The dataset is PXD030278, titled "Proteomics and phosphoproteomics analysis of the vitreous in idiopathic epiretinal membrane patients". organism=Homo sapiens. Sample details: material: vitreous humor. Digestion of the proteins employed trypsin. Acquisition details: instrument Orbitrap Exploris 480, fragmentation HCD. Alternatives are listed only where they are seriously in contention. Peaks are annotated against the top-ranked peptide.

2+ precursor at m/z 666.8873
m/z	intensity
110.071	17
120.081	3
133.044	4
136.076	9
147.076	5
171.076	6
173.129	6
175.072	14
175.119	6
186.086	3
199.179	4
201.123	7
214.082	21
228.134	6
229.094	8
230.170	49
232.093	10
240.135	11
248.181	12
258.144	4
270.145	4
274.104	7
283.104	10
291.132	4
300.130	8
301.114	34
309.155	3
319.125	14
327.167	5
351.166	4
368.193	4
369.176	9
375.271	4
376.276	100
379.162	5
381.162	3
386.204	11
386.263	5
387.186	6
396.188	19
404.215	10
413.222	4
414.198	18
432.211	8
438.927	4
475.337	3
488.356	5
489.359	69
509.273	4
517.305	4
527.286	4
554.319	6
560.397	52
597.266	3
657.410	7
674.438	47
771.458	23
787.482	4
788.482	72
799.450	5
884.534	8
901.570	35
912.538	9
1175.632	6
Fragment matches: 376.276 [y1], 788.482 [y5], 489.359 [y2], 560.397 [y3], 230.170 [intact tag], 674.438 [y4], 901.570 [y6], 301.114 [b4-H2O], 771.458 [y5-NH3], 214.082 [b3-H2O], 414.198 [b5-H2O], 319.125 [b4], 175.072 [b2], 240.135 [int. GSL-H2O], 404.215 [a5], 232.093 [b3], 300.130 [int. NNA], 229.094 [int. NN], 432.211 [b5], 884.534 [y6-NH3], 201.123 [int. SL], 657.410 [y4-NH3], 228.134 [int. LN], 173.129 [int. SL-CO], 147.076 [a2], 258.144 [int. GSL], 527.286 [b6-H2O], 291.132 [a4], 186.086 [int. NA]
Likeliest peptide: SSGSLLNNAIK[TMT6plex], 99%
Molecular formula: C54[13C]4H102N15[15N]O19
Calculated mass: 1331.7612 Da
Precursor error: -0.8 ppm
Explained intensity: 75%
Cleavages seen: 9 of 10
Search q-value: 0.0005
Precursor neutral mass: 1331.760 Da